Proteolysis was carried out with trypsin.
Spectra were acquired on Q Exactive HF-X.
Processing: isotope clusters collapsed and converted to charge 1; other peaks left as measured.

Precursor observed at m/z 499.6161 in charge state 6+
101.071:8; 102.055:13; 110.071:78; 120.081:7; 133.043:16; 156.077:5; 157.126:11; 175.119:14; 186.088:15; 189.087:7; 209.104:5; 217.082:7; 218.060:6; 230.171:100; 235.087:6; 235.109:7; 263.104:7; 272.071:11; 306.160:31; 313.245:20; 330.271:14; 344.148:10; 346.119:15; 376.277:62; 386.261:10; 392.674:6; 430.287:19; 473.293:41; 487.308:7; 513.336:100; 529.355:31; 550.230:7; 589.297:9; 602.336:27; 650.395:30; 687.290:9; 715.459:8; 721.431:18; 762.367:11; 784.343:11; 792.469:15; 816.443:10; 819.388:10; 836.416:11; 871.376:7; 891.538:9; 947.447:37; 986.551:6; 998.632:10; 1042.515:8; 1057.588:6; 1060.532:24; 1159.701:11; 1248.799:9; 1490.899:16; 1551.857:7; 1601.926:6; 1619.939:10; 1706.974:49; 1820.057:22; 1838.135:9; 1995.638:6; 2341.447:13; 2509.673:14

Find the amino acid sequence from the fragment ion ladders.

Given a precursor m/z of 499.6161 and a charge of 6+, the neutral mass equals 2991.653 Da.

Take water plus a proton (19.018) as the start and read the y series from the C-terminus:
y1 376.277: +357.259 = K(+229.16)
y2 513.336: +137.059 = H
y3 650.395: +137.059 = H
y4 721.431: +71.036 = A
y5 792.469: +71.038 = A
y6 891.538: +99.069 = V
y7 1248.799: +357.261 = K(+229.16)
y9 1490.899: +242.100 = a mass that would fit N + Q
y10 1619.939: +129.040 = E
y11 1706.974: +87.035 = S
y12 1820.057: +113.083 = L/I
From: last y ion; to: whole peptide (MH+); difference: 1172.60 = an unresolved gap

Stepping through the b ions from the N-terminus, beginning from a proton (1.007):
b2 473.293: +472.286 = a mass that would fit D + K(+229.16)
b3 602.336: +129.043 = E
b4 762.367: +160.031 = C(+57.02)
b5 819.388: +57.021 = G
b6 947.447: +128.059 = Q
b7 1060.532: +113.085 = L/I

Given the precursor mass, the b ion at 1060.532 and the y ion at 1820.057 break bonds that are 113.08 apart: L/I

That gives [gap 472.286]EC[+57.0215]GQLLLSE[gap 242.100]K[+229.1629]VAAHHK[+229.1629]; these steps do not settle the rest. Mass does not tell L from I, so L stands for either.

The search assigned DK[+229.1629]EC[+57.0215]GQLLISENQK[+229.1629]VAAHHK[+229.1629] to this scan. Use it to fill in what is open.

DK[+229.1629] weighs 472.285, for the gap of 472.286.
NQ weighs 242.102, for the gap of 242.100.
The peptide's calculated mass is 2991.653 Da.

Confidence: confident, 99%
Matched peaks:
- Q immonium, 101.071
- E immonium, 102.055
- H immonium, 110.071
- C(cam) immonium, 133.043
- int. GQ, 186.088
- int. SE-CO, 189.087
- int. AH, 209.104
- int. SE, 217.082
- int. C[+57.0215]G, 218.060
- cleaved tag, 230.171
- int. C[+57.0215]GQ, 346.119
- y1, 376.277
- b2, 473.293
- int. K[+229.1629]E, 487.308
- y2, 513.336
- b3, 602.336
- y3, 650.395
- y4, 721.431
- b4, 762.367
- y5, 792.469
- b5, 819.388
- y6, 891.538
- b6, 947.447
- b7-H2O, 1042.515
- b7, 1060.532
- y7, 1248.799
- y9, 1490.899
- y10-H2O, 1601.926
- y10, 1619.939
- y11, 1706.974
- y12, 1820.057